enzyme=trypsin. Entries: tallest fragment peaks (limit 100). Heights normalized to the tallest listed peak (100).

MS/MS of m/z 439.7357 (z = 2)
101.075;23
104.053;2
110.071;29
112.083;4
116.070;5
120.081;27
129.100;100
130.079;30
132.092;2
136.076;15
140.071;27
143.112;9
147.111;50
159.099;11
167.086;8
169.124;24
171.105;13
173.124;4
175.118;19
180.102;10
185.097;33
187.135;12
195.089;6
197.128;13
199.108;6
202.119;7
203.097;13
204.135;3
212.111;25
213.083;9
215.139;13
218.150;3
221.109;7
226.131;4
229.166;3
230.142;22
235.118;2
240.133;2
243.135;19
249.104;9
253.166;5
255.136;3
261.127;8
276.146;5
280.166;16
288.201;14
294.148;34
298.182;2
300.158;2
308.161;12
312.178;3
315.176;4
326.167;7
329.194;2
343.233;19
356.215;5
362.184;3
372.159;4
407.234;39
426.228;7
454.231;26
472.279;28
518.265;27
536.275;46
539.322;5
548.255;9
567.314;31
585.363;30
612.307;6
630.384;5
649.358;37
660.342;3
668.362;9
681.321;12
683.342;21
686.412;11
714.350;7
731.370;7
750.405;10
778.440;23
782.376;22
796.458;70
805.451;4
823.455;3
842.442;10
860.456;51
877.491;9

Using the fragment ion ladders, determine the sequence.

Precursor m/z 439.7357, charge 2+, neutral mass 877.457 Da.

y ions: C-terminus first, starting mass water plus a proton (19.018):
y1 147.111: +128.093 = K
y2 294.148: +147.037 = M(+15.99)
y3 407.234: +113.086 = L/I
y4 536.275: +129.041 = E
y5 649.358: +113.083 = L/I
y6 750.405: +101.047 = T
From: last y ion; to: whole peptide (MH+); difference: 128.06 = Q

Peptide match QTLELM(+15.99)K; calc. mass 877.458 Da. Note that the steps do not separate L from I.

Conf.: firm, 99%
Peak identities: 147.111 (y1) | 294.148 (y2) | 407.234 (y3) | 536.275 (y4) | 649.358 (y5) | 750.405 (y6) | 343.233 (y3-CH4SO) | 472.279 (y4-CH4SO) | 518.265 (y4-H2O) | 585.363 (y5-CH4SO) | 686.412 (y6-CH4SO) | 326.167 (b3-NH3) | 454.231 (b4-H2O) | 567.314 (b5-H2O) | 668.362 (b6-CH4SO) | 714.350 (b6-H2O) | 202.119 (a2) | 104.053 (imm M)